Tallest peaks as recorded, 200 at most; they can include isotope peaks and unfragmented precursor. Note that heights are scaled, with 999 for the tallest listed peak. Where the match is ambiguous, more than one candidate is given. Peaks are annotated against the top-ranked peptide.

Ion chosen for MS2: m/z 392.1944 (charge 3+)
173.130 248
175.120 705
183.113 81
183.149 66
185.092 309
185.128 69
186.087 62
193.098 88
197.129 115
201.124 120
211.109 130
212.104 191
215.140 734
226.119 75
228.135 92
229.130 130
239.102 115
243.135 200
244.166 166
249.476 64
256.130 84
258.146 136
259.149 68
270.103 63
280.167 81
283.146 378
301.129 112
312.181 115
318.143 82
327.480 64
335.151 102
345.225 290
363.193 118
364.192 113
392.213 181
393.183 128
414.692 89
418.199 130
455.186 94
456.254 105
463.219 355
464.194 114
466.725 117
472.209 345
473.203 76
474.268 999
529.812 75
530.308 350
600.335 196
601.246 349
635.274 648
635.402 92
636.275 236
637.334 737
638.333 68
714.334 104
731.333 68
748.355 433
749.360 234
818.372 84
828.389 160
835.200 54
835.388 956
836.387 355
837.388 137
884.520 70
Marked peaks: 835.388 y6 | 215.140 a2 | 175.120 y1 | 635.274 y4 | 748.355 y5 | 836.387 y6+i | 472.209 y3 | 636.275 y4+i | 749.360 y5+i | 243.135 b2 | 837.388 y6+2i | 418.199 y6^2 | 466.725 y7^2 | 312.181 y2 | 455.186 y3-NH3 | 818.372 y6-NH3 | 318.143 y4^2 | 731.333 y5-NH3
Call: LEPSLYC(+57.02)HR - 99%
Mods: carbamidomethylation on C7 | Intensity explained: 41% | Cleavages seen: 7 of 8 | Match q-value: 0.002 | Protein match: Testis-expressed protein 101 isoform X1 (TEX101, A0A8U0N4J1) | Protein positions: 22-30

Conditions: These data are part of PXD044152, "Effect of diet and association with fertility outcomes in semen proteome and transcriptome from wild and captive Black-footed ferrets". The material is from Mustela nigripes. The sample: material: semen (pooled by diet group); method: C18 nanoLC 60 min, Orbitrap Exploris 480, data-dependent acquisition. Protease: trypsin.